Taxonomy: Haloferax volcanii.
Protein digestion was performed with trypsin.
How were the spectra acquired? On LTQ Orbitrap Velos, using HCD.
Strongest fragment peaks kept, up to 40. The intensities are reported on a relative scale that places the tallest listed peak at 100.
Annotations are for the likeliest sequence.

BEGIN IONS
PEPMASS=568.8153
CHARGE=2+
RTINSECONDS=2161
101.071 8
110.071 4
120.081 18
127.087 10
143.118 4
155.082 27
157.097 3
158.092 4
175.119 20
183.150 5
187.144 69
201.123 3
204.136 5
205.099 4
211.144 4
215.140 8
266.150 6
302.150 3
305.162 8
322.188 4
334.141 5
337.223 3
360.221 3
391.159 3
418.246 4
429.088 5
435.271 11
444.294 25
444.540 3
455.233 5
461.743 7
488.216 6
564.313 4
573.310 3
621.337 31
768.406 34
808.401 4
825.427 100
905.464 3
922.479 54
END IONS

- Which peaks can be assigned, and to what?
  {"120.081": "immonium F", "127.087": "int. PG-CO", "155.082": "int. PG", "158.092": "y_1-NH3", "175.119": "y_1", "183.150": "int. LP-CO", "187.144": "a_2", "205.099": "int. GF", "211.144": "int. LP", "215.140": "b_2", "302.150": "int. PGF", "305.162": "y_2-NH3", "322.188": "y_2", "334.141": "int. FGE", "391.159": "int. GFGE", "418.246": "y_3-NH3", "435.271": "y_3", "461.743": "y_8^2", "488.216": "int. PGFGE", "564.313": "y_4", "621.337": "y_5", "768.406": "y_6", "808.401": "y_7-NH3", "825.427": "y_7", "922.479": "y_8"}

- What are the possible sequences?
  1. TLPGFGELFR (90%)

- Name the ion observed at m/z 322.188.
  mz=322.188; ion=y_2; description=the last 2 residues (FR), charge 1+